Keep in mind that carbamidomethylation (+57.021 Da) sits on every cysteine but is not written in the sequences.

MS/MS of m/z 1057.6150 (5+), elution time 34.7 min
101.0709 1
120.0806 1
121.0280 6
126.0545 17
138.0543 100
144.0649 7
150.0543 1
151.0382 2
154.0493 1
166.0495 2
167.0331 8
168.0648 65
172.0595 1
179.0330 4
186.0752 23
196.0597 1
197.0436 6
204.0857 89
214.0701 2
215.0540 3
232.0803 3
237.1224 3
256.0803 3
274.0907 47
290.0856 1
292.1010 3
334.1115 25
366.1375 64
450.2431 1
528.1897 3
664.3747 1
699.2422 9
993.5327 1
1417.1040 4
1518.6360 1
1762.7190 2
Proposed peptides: unidentified

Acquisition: Organism of origin: Equus caballus. Recorded for this sample: material: pregnant mare serum gonadotropin product; product: company A. Enzymatic digestion was performed using trypsin. Spectra from Q Exactive.